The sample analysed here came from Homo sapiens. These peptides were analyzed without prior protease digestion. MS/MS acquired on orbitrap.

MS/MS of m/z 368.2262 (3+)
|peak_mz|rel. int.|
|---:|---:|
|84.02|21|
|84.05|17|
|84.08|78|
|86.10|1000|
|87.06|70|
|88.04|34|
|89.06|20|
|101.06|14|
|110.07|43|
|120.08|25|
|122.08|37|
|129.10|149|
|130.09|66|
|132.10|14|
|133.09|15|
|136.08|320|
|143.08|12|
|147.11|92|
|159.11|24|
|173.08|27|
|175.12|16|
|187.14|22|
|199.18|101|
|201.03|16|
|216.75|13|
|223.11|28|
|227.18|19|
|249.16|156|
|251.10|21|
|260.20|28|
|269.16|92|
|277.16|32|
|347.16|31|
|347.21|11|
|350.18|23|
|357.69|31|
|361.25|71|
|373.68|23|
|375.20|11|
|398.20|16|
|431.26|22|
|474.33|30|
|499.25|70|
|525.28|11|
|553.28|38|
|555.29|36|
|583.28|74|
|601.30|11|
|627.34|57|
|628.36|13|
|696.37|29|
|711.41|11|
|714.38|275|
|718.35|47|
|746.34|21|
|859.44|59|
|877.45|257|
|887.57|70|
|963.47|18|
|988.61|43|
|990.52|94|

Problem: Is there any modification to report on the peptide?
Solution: No, nothing to report.

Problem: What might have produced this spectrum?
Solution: NTSRVAITLK (98%)

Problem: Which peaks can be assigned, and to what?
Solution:
m/z 84.08: imm. K-NH3
m/z 86.10: imm. L/I
m/z 87.06: a1
m/z 129.10: y1-H2O
m/z 130.09: y1-NH3
m/z 147.11: y1
m/z 260.20: y2
m/z 361.25: y3
m/z 474.33: y4
m/z 887.57: y8
m/z 988.61: y9
Probable co-eluting peptide: ILYSKTEHL, charge 3, m/z 368.54; its peaks: y1 132.10, b2 227.18, y2 269.16, y3 398.20, y4 499.25, y5 627.34, y6 714.38, y7 877.45